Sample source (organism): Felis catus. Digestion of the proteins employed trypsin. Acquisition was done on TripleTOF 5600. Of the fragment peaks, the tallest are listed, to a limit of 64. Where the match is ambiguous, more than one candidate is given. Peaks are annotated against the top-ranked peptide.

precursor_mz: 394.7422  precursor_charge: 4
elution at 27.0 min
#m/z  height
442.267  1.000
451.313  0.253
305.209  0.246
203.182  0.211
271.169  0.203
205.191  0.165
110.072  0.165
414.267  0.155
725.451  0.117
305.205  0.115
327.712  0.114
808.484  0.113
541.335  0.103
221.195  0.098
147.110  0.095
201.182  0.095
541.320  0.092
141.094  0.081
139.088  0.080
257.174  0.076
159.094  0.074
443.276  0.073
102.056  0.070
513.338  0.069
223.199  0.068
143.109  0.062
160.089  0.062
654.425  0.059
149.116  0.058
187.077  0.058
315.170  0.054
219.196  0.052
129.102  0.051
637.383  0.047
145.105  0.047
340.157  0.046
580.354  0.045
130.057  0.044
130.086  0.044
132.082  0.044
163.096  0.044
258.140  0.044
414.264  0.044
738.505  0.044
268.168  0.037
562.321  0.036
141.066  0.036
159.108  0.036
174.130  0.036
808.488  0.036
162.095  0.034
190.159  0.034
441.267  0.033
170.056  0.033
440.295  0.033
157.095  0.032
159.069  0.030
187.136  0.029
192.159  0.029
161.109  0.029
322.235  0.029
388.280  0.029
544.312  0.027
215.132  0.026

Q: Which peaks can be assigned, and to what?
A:
451.31: y1 +K(itraq8)
580.35: y2 +E
442.27: b1 +(itraq8)-H
541.34: b2 +V
271.17: b2^2+
327.71: b3^2+ +L
725.45: b4 +A
808.49: b5-H2O
513.34: a2
110.07: immonium H
305.21: cleaved tag

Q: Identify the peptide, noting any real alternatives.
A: (itraq8)-HVLATLGEK(itraq8)
Estimated probability: 0.99
Competing matches: none found

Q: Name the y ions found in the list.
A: y1 and y2.